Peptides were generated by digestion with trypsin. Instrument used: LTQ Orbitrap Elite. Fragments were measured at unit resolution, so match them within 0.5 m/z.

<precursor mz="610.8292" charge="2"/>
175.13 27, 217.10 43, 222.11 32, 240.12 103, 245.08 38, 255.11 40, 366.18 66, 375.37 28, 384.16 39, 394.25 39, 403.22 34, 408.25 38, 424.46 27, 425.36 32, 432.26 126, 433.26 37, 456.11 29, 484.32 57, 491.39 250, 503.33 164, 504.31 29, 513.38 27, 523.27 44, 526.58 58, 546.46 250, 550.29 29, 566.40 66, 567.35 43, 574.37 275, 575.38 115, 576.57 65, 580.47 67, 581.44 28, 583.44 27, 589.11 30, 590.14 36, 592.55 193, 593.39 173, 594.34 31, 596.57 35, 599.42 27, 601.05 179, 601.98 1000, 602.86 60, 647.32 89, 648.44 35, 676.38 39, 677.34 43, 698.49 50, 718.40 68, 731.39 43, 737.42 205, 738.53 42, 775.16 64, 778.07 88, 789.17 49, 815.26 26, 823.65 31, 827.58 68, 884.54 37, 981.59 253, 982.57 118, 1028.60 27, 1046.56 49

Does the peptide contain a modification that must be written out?
Yes, it has cyclisation to pyroglutamate on the N-terminus.

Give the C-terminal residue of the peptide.
Arginine, written R.

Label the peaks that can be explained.
| m/z | ion |
|---|---|
| 175.13 | y1 +R |
| 375.37 | y3 +SL |
| 432.26 | y4 +G |
| 503.33 | y5 +A |
| 574.37 | y6 +A |
| 737.42 | y7 +Y |
| 884.54 | y8 +F |
| 981.59 | y9 +P |
| 491.39 | y9^2+ |
| 240.12 | b2 +[Gln->pyro-Glu]-QK |
| 484.32 | b4 +PF |
| 647.32 | b5 +Y |
| 718.40 | b6 +A |
| 1046.56 | b10 |
| 546.46 | y10-H2O^2+ |
| 222.11 | b2-H2O |
| 1028.60 | b10-H2O |
| 601.98 | p-H2O^2+ |
| 433.26 | y4 isotope |
| 504.31 | y5 isotope |
| 575.38 | y6 isotope |
| 648.44 | b5 isotope |
| 738.53 | y7 isotope |
| 982.57 | y9 isotope |

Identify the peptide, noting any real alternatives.
[Gln->pyro-Glu]-QKPFYAAGSLR
Confidence in the match: strong, 90%
Other candidates: none close

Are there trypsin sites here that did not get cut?
Missed sites: 0.

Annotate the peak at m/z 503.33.
The ion y5 accounts for m/z 503.33: the last 5 residues (AGSLR), charge 1+.

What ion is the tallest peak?
Ion p-H2O^2+ is the peak at m/z 601.98: the whole peptide after loss of water.